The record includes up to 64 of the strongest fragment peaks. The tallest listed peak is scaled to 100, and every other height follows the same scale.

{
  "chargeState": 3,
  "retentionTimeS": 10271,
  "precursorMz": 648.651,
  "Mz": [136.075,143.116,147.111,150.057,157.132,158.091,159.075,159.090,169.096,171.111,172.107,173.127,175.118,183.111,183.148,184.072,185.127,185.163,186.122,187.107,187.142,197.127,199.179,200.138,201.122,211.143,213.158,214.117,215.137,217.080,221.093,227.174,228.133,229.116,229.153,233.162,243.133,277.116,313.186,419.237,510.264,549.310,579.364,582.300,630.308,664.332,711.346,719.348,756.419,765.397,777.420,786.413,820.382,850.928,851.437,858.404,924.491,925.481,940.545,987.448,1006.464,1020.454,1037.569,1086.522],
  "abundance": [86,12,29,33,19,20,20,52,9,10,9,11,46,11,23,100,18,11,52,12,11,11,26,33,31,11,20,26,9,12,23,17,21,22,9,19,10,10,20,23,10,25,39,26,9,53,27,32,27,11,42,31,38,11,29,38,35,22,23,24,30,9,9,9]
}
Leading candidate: TESALNIEVEFEYPFR
Confidence: 90%
Elemental formula: C89H130N20O29
Calculated mass: 1942.9313 Da
Explained intensity: 17%
Bond coverage: 6 of 15
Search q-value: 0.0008
From protein: Synaptophysin (Syp, Q62277)
Location: 61-76
Species: Mus musculus
Order not fixed by the main ion series: T1-V9, P14-F15
Peak identities: Y immonium at 136.075, y1-17 at 158.091, y1 at 175.118, y3 at 419.237, y4 at 582.300, y5 at 711.346, y7 at 987.448, b10 at 1086.522

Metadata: Source species: Mus musculus. Proteins were cut into peptides with trypsin. The measurements used Q Exactive Plus as the mass spectrometer and HCD for fragmentation.